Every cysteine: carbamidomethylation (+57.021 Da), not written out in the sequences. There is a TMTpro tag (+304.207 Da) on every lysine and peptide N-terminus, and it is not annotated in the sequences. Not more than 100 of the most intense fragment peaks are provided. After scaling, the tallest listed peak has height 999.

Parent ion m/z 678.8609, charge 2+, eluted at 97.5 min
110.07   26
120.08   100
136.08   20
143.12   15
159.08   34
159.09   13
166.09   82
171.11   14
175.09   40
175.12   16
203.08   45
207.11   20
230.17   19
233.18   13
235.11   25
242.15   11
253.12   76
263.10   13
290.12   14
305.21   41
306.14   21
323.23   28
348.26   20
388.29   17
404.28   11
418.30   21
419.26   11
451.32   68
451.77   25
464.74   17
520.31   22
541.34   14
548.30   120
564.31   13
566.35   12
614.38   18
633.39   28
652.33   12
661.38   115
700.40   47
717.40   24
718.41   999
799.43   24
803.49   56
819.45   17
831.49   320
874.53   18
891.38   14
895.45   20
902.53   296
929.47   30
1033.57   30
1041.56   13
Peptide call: GGELGLAMASF
Reliability: 99%
Molecular formula: C54[13C]7H98N12[15N]2O18S | Theoretical neutral mass: 1355.7080 Da | Error: -0.5 ppm | Share of listed intensity explained: 82% | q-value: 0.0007 | Neutral mass: 1355.707 Da | Cleavage: one end was not made by the enzyme | Stretches of unproven order: G1-G2
Labelled peaks: 120.08 is imm(F); 143.12 is internal LG-28; 159.08 is internal AS; 166.09 is y1; 171.11 is internal LG; 175.09 is internal AM-28; 203.08 is internal AM; 235.11 is y2-18; 242.15 is internal GLA; 253.12 is y2; 290.12 is internal MAS; 305.21 is tag ion; 306.14 is y3-18; 419.26 is b2; 520.31 is a3; 548.30 is b3; 633.39 is a4; 661.38 is b4; 700.40 is b5-18; 718.41 is b5; 803.49 is a6; 831.49 is b6; 874.53 is a7; 902.53 is b7; 1033.57 is b8

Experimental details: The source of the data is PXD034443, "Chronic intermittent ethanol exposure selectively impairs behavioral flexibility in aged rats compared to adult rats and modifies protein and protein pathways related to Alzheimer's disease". Species sampled: Rattus norvegicus. The sample: material: hippocampus; time: aged (70 weeks old at start); tmt mix: ethanol gavage and water gavage rats; fraction: 2. Proteolysis: trypsin. The instrument was Q Exactive HF.